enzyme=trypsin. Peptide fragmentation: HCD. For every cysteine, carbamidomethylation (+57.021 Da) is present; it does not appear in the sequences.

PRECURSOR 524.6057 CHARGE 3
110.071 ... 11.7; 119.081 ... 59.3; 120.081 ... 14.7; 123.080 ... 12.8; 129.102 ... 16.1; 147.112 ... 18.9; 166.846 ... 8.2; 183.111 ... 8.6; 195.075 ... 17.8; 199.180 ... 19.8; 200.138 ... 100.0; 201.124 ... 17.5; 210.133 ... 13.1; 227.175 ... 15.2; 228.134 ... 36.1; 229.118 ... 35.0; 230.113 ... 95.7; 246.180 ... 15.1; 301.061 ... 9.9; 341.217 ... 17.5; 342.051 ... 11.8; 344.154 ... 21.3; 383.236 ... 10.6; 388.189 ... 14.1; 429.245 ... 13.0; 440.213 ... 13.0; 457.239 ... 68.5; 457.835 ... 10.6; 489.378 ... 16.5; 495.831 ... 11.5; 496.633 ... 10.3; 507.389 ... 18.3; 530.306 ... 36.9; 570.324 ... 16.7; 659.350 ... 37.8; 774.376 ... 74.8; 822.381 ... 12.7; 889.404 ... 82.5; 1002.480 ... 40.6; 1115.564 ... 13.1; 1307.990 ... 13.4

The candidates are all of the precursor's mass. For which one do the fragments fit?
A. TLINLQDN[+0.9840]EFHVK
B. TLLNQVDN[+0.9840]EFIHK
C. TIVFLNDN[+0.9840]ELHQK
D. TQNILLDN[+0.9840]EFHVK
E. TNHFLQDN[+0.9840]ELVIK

D (TQNILLDN[+0.9840]EFHVK).

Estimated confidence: confident, 99%
Explained peaks:
m/z 110.071: imm(H)
m/z 120.081: imm(F)
m/z 129.102: y1-H2O
m/z 147.112: y1
m/z 199.180: IL-CO internal
m/z 200.138: NI-CO internal
m/z 201.124: LD-CO internal
m/z 227.175: IL internal
m/z 228.134: NI internal
m/z 229.118: LD internal
m/z 230.113: b2
m/z 246.180: y2
m/z 341.217: NIL internal
m/z 344.154: b3
m/z 383.236: y3
m/z 429.245: a4
m/z 440.213: b4-NH3
m/z 457.239: b4
m/z 530.306: y4
m/z 570.324: b5
m/z 659.350: y5
m/z 774.376: y6
m/z 889.404: y7
m/z 1002.480: y8
m/z 1115.564: y9